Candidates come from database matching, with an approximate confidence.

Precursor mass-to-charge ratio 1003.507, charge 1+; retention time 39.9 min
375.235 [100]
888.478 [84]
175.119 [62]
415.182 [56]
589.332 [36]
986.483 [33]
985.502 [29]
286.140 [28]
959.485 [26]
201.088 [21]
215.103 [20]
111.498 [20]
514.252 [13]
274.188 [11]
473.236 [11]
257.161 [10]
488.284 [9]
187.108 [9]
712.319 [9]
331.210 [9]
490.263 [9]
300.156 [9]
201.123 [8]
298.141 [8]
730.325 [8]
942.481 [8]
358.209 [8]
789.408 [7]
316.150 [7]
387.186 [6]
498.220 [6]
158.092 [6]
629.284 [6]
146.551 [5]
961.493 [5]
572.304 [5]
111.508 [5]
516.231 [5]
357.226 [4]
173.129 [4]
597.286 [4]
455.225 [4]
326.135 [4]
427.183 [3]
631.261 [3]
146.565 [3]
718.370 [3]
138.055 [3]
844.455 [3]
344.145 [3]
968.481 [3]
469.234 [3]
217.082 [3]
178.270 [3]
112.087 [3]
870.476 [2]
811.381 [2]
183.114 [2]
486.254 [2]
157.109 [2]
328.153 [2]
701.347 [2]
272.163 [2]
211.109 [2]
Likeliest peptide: DVAEVDTVR
Estimated confidence: 0.99
Modified residues: none | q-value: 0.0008 | From protein: Plectin (PLEC, Q15149) | Organism: Homo sapiens | Order taken from the database: none
What each peak is:
375.235 [100] y3
888.478 [84] y8
175.119 [62] y1
415.182 [56] b4
589.332 [36] y5
986.483 [33] prec-NH3
985.502 [29] prec-H2O
286.140 [28] b3
959.485 [26] ?
201.088 [21] int AE
215.103 [20] b2
111.498 [20] ?
514.252 [13] b5
274.188 [11] y2
473.236 [11] y4-NH3
257.161 [10] ?
488.284 [9] ?
187.108 [9] a2
712.319 [9] b7-H2O
331.210 [9] ?
490.263 [9] y4
300.156 [9] int VAE
201.123 [8] int TV
298.141 [8] int VDT-H2O
730.325 [8] b7
942.481 [8] ?
358.209 [8] ?
789.408 [7] y7
316.150 [7] int VDT
387.186 [6] a4
498.220 [6] ?
158.092 [6] ?
629.284 [6] b6
146.551 [5] ?
961.493 [5] ?
572.304 [5] y5-NH3
111.508 [5] ?
516.231 [5] ?
357.226 [4] y3-H2O
173.129 [4] int TV-CO
597.286 [4] ?
455.225 [4] ?
326.135 [4] int EVD-H2O
427.183 [3] ?
631.261 [3] ?
146.565 [3] ?
718.370 [3] y6
138.055 [3] ?
844.455 [3] ?
344.145 [3] int EVD
968.481 [3] ?
469.234 [3] ?
217.082 [3] int DT
178.270 [3] ?
112.087 [3] R-NH3 immonium
870.476 [2] y8-H2O
811.381 [2] b8-H2O
183.114 [2] int TV-H2O
486.254 [2] a5
157.109 [2] y1-H2O
328.153 [2] ?
701.347 [2] y6-NH3
272.163 [2] ?
211.109 [2] ?

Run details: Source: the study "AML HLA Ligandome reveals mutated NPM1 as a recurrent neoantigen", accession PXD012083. The sample is from Homo sapiens. Protease digestion: not performed. Precursor fragmentation: HCD.